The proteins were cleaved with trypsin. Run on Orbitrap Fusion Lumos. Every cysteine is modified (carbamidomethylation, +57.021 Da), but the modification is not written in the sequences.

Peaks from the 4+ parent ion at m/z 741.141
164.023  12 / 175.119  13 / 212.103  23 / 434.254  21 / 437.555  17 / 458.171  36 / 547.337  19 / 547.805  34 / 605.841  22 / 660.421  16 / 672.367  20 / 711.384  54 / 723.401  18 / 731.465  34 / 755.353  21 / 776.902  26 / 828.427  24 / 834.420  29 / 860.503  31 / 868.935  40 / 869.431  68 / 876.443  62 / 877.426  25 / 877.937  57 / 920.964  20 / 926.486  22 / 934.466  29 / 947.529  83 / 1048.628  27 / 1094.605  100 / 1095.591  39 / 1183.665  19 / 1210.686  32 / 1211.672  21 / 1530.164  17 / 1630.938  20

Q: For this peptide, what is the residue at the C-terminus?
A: Arginine [R].

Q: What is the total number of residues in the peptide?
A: 25 residues.

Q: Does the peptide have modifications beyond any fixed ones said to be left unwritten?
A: No modifications to list.

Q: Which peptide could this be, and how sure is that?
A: {"RLCNKPIQSLPNMDSIFSEALLKMR": "confident"}

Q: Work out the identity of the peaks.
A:
| m/z | ion |
|---|---|
| 175.119 | y1+ |
| 434.254 | y3+ |
| 547.337 | y4+ |
| 660.421 | y5+ |
| 731.465 | y6+ |
| 860.503 | y7+ |
| 947.529 | y8+ |
| 1094.605 | y9+ |
| 547.805 | y9++ |
| 876.443 | y15++ |
| 672.367 | b5+ |
| 1210.686 | b10+ |
| 605.841 | b10++ |
| 711.384 | b12++ |
| 776.902 | b13++ |
| 834.420 | b14++ |
| 877.937 | b15++ |
| 934.466 | b16++ |
| 868.935 | b15-H2O++ |
| 869.431 | b15-NH3++ |
| 212.103 | internal-PN |
| 458.171 | internal-PNMD |